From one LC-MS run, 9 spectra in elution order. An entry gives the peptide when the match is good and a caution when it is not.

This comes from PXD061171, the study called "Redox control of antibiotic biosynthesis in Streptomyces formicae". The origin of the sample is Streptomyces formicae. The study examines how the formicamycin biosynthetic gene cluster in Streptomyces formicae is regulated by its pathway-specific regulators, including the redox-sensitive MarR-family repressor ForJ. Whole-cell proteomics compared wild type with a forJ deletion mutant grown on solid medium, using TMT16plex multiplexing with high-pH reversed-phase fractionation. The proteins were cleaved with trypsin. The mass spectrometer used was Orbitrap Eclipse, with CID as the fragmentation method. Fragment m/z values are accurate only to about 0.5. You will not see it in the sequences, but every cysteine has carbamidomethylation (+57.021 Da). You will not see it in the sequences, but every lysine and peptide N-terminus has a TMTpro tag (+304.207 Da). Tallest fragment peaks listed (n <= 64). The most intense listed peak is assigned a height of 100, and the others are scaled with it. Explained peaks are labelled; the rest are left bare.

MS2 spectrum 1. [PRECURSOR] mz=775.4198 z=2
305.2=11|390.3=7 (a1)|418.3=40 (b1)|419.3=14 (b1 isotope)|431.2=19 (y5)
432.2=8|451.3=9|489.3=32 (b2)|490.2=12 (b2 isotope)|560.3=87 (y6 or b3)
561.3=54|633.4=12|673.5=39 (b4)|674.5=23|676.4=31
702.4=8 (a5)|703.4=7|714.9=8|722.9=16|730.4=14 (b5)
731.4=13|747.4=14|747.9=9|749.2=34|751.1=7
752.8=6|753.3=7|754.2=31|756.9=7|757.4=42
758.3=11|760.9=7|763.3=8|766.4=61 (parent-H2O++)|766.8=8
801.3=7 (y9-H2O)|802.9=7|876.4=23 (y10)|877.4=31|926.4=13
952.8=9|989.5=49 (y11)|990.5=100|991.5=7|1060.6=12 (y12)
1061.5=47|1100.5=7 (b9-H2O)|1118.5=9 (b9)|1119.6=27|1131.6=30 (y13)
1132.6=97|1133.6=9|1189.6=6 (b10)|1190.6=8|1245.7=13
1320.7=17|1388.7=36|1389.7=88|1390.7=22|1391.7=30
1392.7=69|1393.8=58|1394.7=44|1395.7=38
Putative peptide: LAALGGSDEAGAGR selected as M+1
How sure: 0.99

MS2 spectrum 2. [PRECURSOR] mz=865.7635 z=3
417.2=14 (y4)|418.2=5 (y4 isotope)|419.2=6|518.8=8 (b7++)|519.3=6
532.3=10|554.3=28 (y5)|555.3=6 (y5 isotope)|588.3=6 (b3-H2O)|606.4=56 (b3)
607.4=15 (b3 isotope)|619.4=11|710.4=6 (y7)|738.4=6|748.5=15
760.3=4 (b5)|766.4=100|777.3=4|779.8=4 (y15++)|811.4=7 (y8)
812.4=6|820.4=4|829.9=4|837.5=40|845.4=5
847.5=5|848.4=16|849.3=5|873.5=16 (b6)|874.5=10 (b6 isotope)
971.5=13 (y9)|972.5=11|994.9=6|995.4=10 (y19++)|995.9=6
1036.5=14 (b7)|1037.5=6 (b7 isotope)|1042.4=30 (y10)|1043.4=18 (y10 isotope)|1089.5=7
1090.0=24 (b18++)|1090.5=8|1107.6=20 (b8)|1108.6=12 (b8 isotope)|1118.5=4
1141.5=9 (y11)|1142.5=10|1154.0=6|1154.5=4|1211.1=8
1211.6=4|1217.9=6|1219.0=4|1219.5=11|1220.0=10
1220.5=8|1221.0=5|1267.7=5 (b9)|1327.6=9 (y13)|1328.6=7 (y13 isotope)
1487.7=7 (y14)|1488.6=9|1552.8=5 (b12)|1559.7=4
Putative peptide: TTVPGLYACGEVACTGVHGANR selected as M+1
How sure: 0.99

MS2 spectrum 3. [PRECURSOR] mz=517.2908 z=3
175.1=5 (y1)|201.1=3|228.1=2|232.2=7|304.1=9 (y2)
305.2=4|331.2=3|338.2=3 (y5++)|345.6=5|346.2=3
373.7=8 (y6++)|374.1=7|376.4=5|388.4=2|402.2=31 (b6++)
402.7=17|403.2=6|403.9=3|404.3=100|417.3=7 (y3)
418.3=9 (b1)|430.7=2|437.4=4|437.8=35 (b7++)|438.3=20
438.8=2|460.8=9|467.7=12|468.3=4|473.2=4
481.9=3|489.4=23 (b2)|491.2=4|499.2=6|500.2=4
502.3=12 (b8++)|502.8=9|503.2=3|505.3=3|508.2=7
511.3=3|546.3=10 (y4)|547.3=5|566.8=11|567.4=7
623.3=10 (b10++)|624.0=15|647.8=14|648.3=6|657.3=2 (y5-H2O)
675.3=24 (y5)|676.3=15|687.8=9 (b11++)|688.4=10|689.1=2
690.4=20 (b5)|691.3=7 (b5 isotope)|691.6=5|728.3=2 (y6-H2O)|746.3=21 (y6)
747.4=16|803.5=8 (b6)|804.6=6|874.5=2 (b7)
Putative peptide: LASGGLAEEIER selected as M+1
How sure: 0.99

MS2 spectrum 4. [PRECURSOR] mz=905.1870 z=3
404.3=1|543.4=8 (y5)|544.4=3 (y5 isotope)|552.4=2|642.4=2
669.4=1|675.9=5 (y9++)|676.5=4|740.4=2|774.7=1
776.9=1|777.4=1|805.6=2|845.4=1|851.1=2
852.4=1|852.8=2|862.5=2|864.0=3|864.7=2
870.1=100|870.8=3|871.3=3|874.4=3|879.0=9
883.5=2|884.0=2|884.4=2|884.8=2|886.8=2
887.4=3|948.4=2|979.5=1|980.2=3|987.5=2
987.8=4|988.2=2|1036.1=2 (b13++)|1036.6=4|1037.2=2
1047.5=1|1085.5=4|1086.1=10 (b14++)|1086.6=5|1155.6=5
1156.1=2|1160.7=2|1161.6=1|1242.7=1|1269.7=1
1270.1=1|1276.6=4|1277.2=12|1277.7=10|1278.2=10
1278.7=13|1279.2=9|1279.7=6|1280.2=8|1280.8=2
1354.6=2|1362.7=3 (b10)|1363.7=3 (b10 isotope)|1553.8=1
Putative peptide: VTEQGEVISDKYLVPSLAR selected as M+1
How sure: 0.90

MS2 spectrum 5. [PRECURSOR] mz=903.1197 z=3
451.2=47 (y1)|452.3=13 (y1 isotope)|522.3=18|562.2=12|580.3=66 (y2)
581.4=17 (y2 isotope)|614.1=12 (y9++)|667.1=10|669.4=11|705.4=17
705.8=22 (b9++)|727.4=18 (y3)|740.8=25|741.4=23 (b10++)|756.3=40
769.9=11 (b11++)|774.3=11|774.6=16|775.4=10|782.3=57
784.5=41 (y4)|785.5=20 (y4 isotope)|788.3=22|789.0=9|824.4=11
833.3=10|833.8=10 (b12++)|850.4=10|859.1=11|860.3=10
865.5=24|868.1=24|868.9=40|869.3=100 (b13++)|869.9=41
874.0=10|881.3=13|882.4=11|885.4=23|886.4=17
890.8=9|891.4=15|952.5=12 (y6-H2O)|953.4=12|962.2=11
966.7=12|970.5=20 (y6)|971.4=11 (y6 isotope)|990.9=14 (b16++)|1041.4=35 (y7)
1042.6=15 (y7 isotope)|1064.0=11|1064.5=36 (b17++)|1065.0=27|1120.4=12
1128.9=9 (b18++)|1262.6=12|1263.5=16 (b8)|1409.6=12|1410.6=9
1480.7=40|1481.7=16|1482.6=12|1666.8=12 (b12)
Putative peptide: N(+0.98)ELIDEEDFAGQAADGFEK
How sure: 0.50
Lower-ranked matches: NELIDEEDFAGQAADGFEK selected as M+1 (0.35)
The 1 Da shift has two readings: isotope or deamidation.

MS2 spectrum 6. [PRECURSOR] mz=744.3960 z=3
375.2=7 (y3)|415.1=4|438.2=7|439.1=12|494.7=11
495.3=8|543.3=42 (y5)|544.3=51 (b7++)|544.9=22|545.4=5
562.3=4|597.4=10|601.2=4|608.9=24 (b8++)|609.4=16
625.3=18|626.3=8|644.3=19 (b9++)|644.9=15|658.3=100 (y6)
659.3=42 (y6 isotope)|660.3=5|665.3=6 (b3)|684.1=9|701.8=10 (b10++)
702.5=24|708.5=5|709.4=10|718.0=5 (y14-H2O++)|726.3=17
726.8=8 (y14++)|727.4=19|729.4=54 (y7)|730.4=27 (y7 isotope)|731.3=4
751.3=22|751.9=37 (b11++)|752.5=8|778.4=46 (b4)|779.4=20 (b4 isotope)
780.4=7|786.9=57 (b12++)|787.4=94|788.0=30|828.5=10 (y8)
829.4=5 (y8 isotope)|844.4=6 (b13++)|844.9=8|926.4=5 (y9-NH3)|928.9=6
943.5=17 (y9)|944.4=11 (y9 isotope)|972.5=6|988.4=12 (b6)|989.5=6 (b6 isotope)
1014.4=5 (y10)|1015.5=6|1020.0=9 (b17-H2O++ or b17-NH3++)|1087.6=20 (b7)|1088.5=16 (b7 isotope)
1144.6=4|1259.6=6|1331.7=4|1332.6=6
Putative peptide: CAELPLVEADVADPASLR selected as M+1
How sure: 0.99

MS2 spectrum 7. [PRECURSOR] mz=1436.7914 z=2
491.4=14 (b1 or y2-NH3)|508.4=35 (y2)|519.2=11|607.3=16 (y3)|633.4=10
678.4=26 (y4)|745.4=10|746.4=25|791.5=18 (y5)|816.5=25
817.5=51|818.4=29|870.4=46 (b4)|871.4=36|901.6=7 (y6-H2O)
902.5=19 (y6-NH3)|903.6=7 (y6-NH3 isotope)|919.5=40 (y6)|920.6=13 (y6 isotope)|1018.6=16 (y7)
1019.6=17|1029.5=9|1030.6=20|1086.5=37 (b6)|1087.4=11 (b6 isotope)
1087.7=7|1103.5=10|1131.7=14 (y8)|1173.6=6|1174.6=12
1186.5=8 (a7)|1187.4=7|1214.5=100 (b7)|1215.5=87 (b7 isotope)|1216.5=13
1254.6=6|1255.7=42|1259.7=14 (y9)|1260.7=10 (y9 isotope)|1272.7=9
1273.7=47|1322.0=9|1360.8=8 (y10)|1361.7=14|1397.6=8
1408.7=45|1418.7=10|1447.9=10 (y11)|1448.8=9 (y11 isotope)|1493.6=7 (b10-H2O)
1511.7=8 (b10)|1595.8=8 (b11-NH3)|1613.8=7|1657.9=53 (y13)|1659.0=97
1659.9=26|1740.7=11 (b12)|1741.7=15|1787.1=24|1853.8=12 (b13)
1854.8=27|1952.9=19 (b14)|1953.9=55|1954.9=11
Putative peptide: WTYDSEQPLSTQLVQLAVGK selected as M+1
How sure: 0.95

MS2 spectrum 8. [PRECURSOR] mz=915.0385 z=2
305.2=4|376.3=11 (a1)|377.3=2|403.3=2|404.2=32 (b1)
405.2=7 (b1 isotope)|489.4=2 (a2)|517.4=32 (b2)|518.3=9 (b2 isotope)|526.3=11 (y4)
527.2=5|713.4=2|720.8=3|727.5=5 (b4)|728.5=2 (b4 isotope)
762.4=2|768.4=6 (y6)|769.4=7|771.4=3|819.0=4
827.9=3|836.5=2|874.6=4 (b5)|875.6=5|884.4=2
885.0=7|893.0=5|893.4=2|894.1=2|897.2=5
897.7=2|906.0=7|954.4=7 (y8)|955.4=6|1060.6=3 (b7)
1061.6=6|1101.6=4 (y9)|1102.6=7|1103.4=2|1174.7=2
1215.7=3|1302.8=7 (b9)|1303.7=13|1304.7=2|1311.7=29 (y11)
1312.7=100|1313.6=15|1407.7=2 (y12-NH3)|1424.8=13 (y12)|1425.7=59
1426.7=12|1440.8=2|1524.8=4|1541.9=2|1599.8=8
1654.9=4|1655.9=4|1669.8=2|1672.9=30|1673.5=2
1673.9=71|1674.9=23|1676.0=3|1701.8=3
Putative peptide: VLPLFGELEHTLR selected as M+1
How sure: 0.99

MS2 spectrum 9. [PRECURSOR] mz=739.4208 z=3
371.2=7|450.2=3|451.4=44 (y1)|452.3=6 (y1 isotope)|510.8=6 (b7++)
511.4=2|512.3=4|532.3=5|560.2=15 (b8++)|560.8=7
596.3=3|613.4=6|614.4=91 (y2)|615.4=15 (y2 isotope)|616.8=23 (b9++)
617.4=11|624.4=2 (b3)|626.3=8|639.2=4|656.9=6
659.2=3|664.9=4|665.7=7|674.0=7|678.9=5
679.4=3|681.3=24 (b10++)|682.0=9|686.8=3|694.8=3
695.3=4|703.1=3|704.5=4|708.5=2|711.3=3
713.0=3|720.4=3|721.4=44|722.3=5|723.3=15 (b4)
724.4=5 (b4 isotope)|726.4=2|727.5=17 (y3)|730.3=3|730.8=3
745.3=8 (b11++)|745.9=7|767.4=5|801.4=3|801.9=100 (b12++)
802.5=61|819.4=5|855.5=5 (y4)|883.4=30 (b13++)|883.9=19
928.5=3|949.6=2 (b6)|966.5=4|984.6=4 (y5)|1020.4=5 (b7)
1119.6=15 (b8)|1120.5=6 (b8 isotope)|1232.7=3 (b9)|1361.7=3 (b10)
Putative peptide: N(+0.98)GFVPEAVLEQLYK
How sure: 0.95